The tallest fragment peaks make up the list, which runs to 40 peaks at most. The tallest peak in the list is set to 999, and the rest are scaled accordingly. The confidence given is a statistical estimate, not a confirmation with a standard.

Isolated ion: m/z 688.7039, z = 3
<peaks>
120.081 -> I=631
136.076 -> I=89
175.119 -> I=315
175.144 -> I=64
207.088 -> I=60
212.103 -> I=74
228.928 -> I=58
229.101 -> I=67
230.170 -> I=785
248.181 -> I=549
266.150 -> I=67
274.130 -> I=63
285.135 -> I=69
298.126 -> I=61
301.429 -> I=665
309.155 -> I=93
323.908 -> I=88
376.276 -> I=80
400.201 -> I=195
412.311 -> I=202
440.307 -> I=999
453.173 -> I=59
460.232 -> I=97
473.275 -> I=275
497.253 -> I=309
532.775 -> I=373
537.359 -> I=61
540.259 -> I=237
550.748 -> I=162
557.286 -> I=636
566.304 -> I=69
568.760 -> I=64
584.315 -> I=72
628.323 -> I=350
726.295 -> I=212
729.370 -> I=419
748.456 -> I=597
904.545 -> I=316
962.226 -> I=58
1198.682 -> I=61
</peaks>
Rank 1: (+229.16)-PLPPNVGFFHTAPPMGR [99%]
Modified residues: a TMT 6/10/11-plex tag on the N-terminus
Formula: C94[13C]4H147N24[15N]O22S
Calculated mass: 2063.0978 Da
Mass error: -3.8 ppm
Backbone bonds with an ion: 10 of 16
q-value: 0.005
From protein: Serine/threonine-protein kinase WNK2 (Wnk2, Q3UH66)
Protein positions: 1874-1890
Observed mass: 2063.090 Da
Identified fragments:
  175.119 y1+
  460.232 y4+
  557.286 y5+
  628.323 y6+
  729.370 y7+
  440.307 b2+
  537.359 b3+
  748.456 b5+
  904.545 b7+
  1198.682 b9+
  540.259 y5-NH3+
  412.311 a2+
  212.103 internal-PN
  229.101 internal-PM
  266.150 internal-APP
  285.135 internal-FH
  309.155 internal-PPN
  120.081 imm F
  230.170 cleaved tag

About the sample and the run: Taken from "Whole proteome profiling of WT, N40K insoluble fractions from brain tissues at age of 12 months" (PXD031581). The material is from Mus musculus. Recorded for this sample: run type: fraction series; material: hippocampus; time: 12 months of age; extract: RIPA-insoluble fraction (8 M urea, 2% SDS); tmt mix: wild type and N40K transgenic; fraction: 30. Proteins were subjected to digestion with trypsin. Run on Q Exactive HF, fragmented with HCD.